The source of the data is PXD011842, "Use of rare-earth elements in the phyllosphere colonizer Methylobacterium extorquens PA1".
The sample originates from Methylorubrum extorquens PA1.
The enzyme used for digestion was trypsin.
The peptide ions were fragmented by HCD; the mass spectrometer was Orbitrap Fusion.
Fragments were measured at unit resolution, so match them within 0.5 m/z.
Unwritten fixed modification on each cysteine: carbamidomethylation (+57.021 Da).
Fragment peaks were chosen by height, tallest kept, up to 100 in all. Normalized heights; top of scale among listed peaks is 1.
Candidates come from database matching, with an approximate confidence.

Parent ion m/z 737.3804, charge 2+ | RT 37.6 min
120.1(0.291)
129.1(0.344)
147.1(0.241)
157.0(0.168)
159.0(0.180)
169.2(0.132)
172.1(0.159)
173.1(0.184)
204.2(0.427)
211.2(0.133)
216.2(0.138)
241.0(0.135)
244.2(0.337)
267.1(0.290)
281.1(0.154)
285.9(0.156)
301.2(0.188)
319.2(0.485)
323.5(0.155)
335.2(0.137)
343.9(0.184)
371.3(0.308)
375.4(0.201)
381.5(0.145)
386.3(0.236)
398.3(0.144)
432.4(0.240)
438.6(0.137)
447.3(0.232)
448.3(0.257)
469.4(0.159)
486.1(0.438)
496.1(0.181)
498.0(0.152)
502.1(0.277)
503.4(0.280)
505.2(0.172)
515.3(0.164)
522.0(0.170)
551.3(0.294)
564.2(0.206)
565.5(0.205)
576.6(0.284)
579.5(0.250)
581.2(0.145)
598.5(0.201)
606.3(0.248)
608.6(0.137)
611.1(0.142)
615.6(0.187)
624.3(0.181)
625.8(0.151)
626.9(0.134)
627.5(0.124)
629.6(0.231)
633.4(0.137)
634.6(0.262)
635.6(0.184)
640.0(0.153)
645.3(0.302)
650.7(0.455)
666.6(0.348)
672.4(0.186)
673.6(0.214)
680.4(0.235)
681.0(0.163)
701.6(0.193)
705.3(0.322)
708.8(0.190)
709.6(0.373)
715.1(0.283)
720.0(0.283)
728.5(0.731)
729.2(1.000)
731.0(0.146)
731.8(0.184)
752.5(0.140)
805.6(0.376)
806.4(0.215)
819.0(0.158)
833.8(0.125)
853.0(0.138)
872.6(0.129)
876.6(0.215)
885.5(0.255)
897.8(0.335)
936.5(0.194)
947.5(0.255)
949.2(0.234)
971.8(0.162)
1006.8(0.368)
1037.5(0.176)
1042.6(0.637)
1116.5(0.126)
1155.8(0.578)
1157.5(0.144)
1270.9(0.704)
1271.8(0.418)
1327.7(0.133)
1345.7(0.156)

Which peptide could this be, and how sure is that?
RAEEGESLVALDGK
Confidence: 0.99

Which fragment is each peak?
129.1 [a1], 147.1 [y1], 204.2 [y2], 211.2 [b2-NH3], 301.2 [y3-H2O], 319.2 [y3], 432.4 [y4], 469.4 [b4-NH3], 503.4 [y5], 515.3 [a5], 672.4 [b6], 728.5 [precursor-H2O 2+], 872.6 [b8], 1042.6 [b10], 1155.8 [b11], 1270.9 [b12], 1271.8 [b12 isotope], 1327.7 [b13]

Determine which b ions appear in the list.
b6, b8, b10, b11, b12 and b13.

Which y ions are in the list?
y1, y2, y3, y4 and y5.

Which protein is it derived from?
Phenylalanine--tRNA ligase beta subunit (pheT, A0AAX3WMI9), residues 284 to 297 (other genes whose proteins hold it: 1).